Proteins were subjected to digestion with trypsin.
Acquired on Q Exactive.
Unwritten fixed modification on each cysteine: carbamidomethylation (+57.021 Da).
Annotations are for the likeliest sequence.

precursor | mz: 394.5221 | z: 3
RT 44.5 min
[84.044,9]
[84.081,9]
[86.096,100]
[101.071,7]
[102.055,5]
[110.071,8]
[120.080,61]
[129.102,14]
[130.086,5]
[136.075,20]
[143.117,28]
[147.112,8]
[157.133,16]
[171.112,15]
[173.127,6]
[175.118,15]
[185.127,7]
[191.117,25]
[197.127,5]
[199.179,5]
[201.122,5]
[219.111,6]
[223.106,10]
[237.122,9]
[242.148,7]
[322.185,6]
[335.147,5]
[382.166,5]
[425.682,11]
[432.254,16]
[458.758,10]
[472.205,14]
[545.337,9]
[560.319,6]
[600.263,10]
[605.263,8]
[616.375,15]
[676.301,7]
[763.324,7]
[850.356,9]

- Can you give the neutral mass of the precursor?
  Neutral mass: 1180.544 Da; formula: (m/z − 1.00728) × 3.

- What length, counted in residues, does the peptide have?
  Peptide length = 9 residues.

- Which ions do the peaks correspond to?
    175.118 y1
  335.147 y2
  472.205 y3
  600.263 y4
  763.324 y5
  382.166 y5^2
  850.356 y6
  425.682 y6^2
  219.111 b2
  191.117 a2
  173.127 int(LS-CO)
  201.122 int(LS)
  84.044 imm(Q-NH3)
  86.096 imm(L/I)
  101.071 imm(Q)
  110.071 imm(H)
  120.080 imm(F)
  136.075 imm(Y)

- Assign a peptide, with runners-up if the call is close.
  1) AFLSYQHCR (prob. 99%)

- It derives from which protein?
  Complement C3-like (LOC115582874, A0A671YQN5), residues 1578 to 1586; it is shared, with other genes numbering 2.